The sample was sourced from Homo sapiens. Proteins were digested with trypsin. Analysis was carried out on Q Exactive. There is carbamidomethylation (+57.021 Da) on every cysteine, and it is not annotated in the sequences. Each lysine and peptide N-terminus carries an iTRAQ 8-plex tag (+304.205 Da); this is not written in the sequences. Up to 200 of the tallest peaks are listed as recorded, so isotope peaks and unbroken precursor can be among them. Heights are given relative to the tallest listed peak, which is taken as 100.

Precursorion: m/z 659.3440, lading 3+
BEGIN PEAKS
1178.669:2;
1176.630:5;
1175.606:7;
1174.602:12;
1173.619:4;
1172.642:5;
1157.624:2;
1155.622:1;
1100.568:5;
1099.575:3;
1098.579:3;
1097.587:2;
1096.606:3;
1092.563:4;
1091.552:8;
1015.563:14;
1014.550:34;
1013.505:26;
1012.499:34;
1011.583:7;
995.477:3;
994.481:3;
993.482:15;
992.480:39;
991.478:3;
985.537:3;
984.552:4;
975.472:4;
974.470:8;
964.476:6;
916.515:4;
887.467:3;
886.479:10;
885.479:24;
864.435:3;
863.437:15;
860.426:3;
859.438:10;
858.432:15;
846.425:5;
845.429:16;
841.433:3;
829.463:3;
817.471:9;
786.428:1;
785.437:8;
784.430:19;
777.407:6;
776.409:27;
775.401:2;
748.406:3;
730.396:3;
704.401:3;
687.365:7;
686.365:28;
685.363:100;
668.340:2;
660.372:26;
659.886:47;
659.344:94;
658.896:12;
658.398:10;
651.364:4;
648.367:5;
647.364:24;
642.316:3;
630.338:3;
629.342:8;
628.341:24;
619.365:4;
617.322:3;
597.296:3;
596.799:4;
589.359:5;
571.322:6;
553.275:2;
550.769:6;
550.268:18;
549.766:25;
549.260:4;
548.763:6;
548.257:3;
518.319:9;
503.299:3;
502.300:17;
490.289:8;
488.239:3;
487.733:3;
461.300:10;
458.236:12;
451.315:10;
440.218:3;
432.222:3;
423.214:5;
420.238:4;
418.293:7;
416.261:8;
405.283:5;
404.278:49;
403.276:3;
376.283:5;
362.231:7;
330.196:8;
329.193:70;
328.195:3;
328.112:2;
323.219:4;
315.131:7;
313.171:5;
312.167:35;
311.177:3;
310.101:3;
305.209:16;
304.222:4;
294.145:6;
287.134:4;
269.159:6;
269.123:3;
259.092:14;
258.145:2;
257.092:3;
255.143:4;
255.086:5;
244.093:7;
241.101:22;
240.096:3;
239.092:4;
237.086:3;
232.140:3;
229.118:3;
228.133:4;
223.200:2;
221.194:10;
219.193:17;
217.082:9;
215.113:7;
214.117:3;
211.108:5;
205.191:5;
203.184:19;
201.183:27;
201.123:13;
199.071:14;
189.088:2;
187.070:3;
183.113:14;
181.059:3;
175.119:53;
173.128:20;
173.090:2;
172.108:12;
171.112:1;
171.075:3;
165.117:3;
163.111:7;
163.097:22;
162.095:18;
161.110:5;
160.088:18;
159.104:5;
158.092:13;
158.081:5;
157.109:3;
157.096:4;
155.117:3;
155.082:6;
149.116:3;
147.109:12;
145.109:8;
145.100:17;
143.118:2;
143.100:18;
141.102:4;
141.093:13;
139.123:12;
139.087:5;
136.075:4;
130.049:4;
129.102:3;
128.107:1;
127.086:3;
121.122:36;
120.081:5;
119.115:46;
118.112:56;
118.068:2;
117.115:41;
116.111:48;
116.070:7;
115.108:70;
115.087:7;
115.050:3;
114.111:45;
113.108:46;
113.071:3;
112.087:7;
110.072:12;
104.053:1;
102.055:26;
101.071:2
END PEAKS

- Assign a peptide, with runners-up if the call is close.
  VGGEESEVTVGGLEPGR
Confidence: 0.99

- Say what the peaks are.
  685.363: y7; 659.344: p^3; 115.108: reporter; 329.193: y3; 118.112: reporter; 175.119: y1; 404.278: b1; 116.111: reporter; 113.108: reporter; 119.115: reporter; 114.111: reporter; 117.115: reporter; 992.480: b7; 121.122: reporter; 312.167: y3-NH3; 686.365: y7 isotope; 776.409: b5; 102.055: immonium E; 628.341: y6; 885.479: y9; 647.364: b4; 173.128: int(VT-CO); 784.430: y8; 845.429: b6-H2O; 993.482: b7 isotope; 863.437: b6; 259.092: int(EE); 199.071: int(ES-H2O); 183.113: int(VT-H2O); 201.123: int(VT); 158.092: y1-NH3; 458.236: y4; 886.479: y9 isotope; 461.300: b2; 217.082: int(ES); 518.319: b3; 974.470: b7-H2O; 330.196: y3 isotope; 785.437: y8 isotope; 629.342: y6 isotope; 1091.552: b8; 112.087: immonium R-NH3; 244.093: int(GGE); 687.365: y7 2nd isotope; 215.113: y2-NH3; 571.322: y5; 155.082: int(PG); 777.407: b5 isotope; 211.108: int(EV-H2O); 405.283: b1 isotope; 313.171: y3-NH3 isotope; 376.283: a1; 846.425: b6-H2O isotope; 648.367: b4 isotope; 984.552: y10; 228.133: int(GGL); 157.096: int(VG); 1092.563: b8 isotope; 975.472: b7-H2O isotope; 864.435: b6 isotope; 187.070: int(GE); 229.118: int(EV); 994.481: b7 2nd isotope; 232.140: y2; 115.050: int(GG); 129.102: int(VG-CO); 127.086: int(PG-CO); 995.477: b7 3rd isotope; 214.117: int(VGG); 157.109: y1-H2O; 258.145: int(TVG); 668.340: y7-NH3; 143.118: int(GL-CO); 189.088: int(ES-CO); 171.112: int(GL)
Probable co-eluting peptide: GQVLDVVER (2+, m/z 659.88): 490.289: b2; 502.300: y4; 589.359: b3; 617.322: y5; 817.471: b5